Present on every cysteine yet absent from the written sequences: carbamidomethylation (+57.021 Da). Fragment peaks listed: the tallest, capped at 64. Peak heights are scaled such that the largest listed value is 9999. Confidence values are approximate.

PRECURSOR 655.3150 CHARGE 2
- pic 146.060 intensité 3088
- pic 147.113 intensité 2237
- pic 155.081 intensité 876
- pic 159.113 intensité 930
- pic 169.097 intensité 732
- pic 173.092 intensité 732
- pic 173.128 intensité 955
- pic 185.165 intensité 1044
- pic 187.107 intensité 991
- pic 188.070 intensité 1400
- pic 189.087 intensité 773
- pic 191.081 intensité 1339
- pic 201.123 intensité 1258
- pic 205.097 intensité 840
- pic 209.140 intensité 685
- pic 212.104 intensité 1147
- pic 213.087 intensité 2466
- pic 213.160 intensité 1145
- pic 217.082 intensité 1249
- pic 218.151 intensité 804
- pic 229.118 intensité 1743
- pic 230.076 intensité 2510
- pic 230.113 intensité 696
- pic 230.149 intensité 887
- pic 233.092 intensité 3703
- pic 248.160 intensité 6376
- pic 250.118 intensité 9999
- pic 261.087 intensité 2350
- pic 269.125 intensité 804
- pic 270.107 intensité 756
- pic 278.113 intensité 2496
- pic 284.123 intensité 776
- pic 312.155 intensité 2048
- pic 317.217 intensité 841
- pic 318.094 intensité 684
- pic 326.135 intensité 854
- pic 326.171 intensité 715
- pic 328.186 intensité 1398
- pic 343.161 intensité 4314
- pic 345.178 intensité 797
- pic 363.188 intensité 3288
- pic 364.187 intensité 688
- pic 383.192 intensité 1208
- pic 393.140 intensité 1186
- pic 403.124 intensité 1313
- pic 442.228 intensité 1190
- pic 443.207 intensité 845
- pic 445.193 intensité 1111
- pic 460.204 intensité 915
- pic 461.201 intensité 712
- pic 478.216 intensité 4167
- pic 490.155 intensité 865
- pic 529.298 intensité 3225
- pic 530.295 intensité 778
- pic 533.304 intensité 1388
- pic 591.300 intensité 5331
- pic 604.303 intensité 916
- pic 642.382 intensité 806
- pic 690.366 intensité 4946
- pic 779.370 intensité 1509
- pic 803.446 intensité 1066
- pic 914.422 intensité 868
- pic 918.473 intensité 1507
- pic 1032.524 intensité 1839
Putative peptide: NYNDIVLDDTK
Conf.: 99%
Also possible: nothing close
Formula: C56H88N14O22
Theoretical neutral mass: 1308.6198 Da
Mass error: -3.3 ppm
Explained intensity: 61%
Protein's organism: Madurella mycetomatis
Order not fixed by the main ion series: N1-Y2
Explained peaks:
- pic 146.060 intensité 3088 none
- pic 147.113 intensité 2237 y1
- pic 155.081 intensité 876 none
- pic 159.113 intensité 930 none
- pic 169.097 intensité 732 none
- pic 173.092 intensité 732 none
- pic 173.128 intensité 955 none
- pic 185.165 intensité 1044 int(IV-28)
- pic 187.107 intensité 991 none
- pic 188.070 intensité 1400 none
- pic 189.087 intensité 773 int(DT-28)
- pic 191.081 intensité 1339 none
- pic 201.123 intensité 1258 int(DI-28)
- pic 205.097 intensité 840 none
- pic 209.140 intensité 685 none
- pic 212.104 intensité 1147 none
- pic 213.087 intensité 2466 none
- pic 213.160 intensité 1145 int(IV)
- pic 217.082 intensité 1249 int(DT)
- pic 218.151 intensité 804 none
- pic 229.118 intensité 1743 int(DI)
- pic 230.076 intensité 2510 int(ND)
- pic 230.113 intensité 696 none
- pic 230.149 intensité 887 y2-18
- pic 233.092 intensité 3703 none
- pic 248.160 intensité 6376 y2
- pic 250.118 intensité 9999 a2
- pic 261.087 intensité 2350 b2-17
- pic 269.125 intensité 804 none
- pic 270.107 intensité 756 none
- pic 278.113 intensité 2496 b2
- pic 284.123 intensité 776 none
- pic 312.155 intensité 2048 none
- pic 317.217 intensité 841 none
- pic 318.094 intensité 684 none
- pic 326.135 intensité 854 none
- pic 326.171 intensité 715 none
- pic 328.186 intensité 1398 int(DIV)
- pic 343.161 intensité 4314 int(NDI)
- pic 345.178 intensité 797 y3-18
- pic 363.188 intensité 3288 y3
- pic 364.187 intensité 688 none
- pic 383.192 intensité 1208 none
- pic 393.140 intensité 1186 int(YND)
- pic 403.124 intensité 1313 none
- pic 442.228 intensité 1190 int(NDIV)
- pic 443.207 intensité 845 none
- pic 445.193 intensité 1111 int(LDDT)
- pic 460.204 intensité 915 y4-18
- pic 461.201 intensité 712 none
- pic 478.216 intensité 4167 y4
- pic 490.155 intensité 865 b4-17
- pic 529.298 intensité 3225 none
- pic 530.295 intensité 778 none
- pic 533.304 intensité 1388 none
- pic 591.300 intensité 5331 y5
- pic 604.303 intensité 916 none
- pic 642.382 intensité 806 none
- pic 690.366 intensité 4946 y6
- pic 779.370 intensité 1509 none
- pic 803.446 intensité 1066 y7
- pic 914.422 intensité 868 none
- pic 918.473 intensité 1507 y8
- pic 1032.524 intensité 1839 y9

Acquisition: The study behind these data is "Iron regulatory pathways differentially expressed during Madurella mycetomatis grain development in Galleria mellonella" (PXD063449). Sample origin: Madurella mycetomatis. Sample conditions: strain: MM55; material: mycelia; treatment: iron limitation; time: 7 days; medium: iron-deplete yeast nitrogen base with glucose and glutamine, pH 6.5; extract: SDS lysate, FASP tryptic digest. Proteolysis was carried out with trypsin. Which instrument and fragmentation? Q Exactive and HCD.